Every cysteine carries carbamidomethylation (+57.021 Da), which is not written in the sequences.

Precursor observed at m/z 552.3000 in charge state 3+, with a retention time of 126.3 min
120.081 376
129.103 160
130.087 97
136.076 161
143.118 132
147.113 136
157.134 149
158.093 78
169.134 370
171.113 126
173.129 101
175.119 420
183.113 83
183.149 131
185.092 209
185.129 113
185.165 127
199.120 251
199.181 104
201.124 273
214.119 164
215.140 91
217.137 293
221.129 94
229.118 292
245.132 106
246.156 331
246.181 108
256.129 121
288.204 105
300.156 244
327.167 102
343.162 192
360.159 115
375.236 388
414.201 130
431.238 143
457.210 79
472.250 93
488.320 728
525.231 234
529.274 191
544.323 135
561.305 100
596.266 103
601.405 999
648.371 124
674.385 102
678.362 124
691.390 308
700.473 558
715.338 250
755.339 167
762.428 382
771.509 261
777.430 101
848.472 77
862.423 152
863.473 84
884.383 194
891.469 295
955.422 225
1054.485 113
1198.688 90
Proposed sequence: LMDPPSNEAVLLSIR
Confidence in the match: confident
Modifications: none
Elemental formula: C72H123N19O23S
Precursor error: +1.3 ppm
Share of listed intensity explained: 45%
Bond coverage: 11 of 14
Protein's organism: Homo sapiens
Neutral mass: 1653.878 Da
Order taken from the database: L1-M2, P5-N7
Peaks accounted for: 158.093 = y(1)-NH3, 175.119 = y(1), 217.137 = a(2), 245.132 = b(2), 288.204 = y(2), 300.156 = internal EAV, 360.159 = b(3), 375.236 = y(3), 414.201 = internal NEAV, 457.210 = b(4), 488.320 = y(4), 525.231 = internal PPSNE, 596.266 = internal PPSNEA, 601.405 = y(5), 648.371 = y(12)^2, 700.473 = y(6), 755.339 = b(7), 771.509 = y(7), 884.383 = b(8), 955.422 = b(9), 1054.485 = b(10), 1198.688 = y(11)

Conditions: Organism of origin: Homo sapiens. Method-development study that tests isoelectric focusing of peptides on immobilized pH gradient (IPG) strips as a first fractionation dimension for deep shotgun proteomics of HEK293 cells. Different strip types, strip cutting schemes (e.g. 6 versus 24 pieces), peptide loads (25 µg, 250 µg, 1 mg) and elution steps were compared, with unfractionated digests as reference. Experimental condition: run type: fraction series; strain: HEK293; material: cells; dose: 250 µg peptide; fraction: 02. Protein cleavage by trypsin. MS/MS fragmentation: HCD.